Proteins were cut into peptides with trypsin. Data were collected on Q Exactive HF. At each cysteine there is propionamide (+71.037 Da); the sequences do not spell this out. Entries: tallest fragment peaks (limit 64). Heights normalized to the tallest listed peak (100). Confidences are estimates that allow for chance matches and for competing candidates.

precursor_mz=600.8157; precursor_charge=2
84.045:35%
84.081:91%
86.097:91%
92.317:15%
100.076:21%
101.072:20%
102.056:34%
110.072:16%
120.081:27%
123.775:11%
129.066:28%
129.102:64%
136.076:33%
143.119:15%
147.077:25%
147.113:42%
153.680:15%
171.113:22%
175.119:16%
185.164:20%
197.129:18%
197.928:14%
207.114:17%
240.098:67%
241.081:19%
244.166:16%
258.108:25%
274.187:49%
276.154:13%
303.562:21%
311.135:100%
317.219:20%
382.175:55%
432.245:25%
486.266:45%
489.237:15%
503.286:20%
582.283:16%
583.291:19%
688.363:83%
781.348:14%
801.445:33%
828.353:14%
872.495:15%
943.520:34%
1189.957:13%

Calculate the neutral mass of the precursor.
Evaluating 2 × (m/z − 1.00728) gives 1199.617 Da.

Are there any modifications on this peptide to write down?
Yes, the following: deamidation on N9.

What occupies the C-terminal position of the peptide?
K (lysine).

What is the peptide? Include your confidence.
1. EQAALGQAN[+0.9840]GIK, probability 0.99

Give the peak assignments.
{"147.113": "y1", "317.219": "y3", "432.245": "y4", "503.286": "y5", "688.363": "y7", "801.445": "y8", "943.520": "y10", "258.108": "b2", "129.102": "y1-H2O", "240.098": "b2-H2O", "241.081": "b2-NH3", "311.135": "b3-H2O", "382.175": "b4-H2O", "102.056": "a1", "143.119": "int(LG-CO)", "171.113": "int(LG)", "84.045": "immonium E-H2O", "84.081": "immonium K-NH3", "86.097": "immonium L/I", "101.072": "immonium Q"}

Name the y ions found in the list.
y1, y3, y4, y5, y7, y8 and y10.